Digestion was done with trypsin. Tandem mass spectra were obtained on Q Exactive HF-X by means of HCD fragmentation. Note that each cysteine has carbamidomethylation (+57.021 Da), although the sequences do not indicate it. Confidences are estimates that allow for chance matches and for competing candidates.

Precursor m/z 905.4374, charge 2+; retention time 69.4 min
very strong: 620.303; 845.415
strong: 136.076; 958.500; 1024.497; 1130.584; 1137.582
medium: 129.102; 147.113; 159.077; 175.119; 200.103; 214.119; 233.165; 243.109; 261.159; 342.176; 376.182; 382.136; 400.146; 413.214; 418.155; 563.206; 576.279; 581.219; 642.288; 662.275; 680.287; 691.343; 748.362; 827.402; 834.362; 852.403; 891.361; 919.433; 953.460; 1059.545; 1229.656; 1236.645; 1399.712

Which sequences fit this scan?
{"SAGSDYVATLPGAPFGDGK": "near certain, 99%"}

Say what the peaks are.
147.11 is y1; 376.18 is y4; 620.30 is y6; 691.34 is y7; 748.36 is y8; 845.42 is y9; 958.50 is y10; 1059.55 is y11; 1130.58 is y12; 1229.66 is y13; 159.08 is b2; 418.16 is b5; 581.22 is b6; 680.29 is b7; 129.10 is y1-H2O; 827.40 is y9-H2O; 400.15 is b5-H2O; 563.21 is b6-H2O; 662.28 is b7-H2O; 834.36 is b9-H2O; 136.08 is immonium Y

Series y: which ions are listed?
y1, y4, y6, y7, y8, y9, y10, y11, y12 and y13.